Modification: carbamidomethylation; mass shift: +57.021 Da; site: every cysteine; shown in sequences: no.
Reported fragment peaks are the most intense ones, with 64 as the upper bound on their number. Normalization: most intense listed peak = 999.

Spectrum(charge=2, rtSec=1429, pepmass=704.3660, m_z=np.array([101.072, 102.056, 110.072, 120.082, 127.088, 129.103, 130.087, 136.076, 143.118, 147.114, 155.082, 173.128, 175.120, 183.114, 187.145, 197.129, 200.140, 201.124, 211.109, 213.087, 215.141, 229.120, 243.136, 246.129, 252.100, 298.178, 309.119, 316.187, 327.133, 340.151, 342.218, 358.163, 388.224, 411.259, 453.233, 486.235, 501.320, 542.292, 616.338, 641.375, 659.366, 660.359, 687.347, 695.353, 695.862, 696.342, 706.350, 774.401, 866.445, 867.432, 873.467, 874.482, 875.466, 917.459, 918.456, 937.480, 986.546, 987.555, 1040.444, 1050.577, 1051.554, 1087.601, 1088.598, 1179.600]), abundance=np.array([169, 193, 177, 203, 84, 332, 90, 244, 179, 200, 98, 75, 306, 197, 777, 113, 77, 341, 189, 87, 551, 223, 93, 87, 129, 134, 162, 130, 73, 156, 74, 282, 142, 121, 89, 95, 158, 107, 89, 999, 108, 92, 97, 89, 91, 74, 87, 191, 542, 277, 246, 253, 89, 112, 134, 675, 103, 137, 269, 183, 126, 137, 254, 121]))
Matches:
- EVEIAYSDVAK[Formyl]R [90%]
Mass error: +9.4 ppm | Share of listed intensity explained: 33% | Bonds covered: 7 of 11 | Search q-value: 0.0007 | Protein's organism: Homo sapiens | Measured neutral mass: 1406.717 Da
Assigned peaks:
y1: 175.12
y4: 501.32
y5: 616.34
y7: 866.45
y8: 937.48
y9: 1050.58
y10: 1179.60
b2: 229.12
b3: 358.16
b5: 542.29
b2-H2O: 211.11
b3-H2O: 340.15
b4-H2O: 453.23
b6-H2O: 687.35
a1: 102.06
a2: 201.12
precursor-H2O(2+): 695.35
precursor-NH3(2+): 695.86
imm. Y: 136.08

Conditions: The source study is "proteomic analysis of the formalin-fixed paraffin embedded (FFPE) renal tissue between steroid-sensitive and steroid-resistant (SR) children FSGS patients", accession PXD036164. Source organism: Homo sapiens. Sample details: material: kidney biopsy, formalin-fixed paraffin-embedded; clinical group: focal segmental glomerulosclerosis (children). Cleaved with trypsin. Instrument: Q Exactive HF; fragmentation: HCD.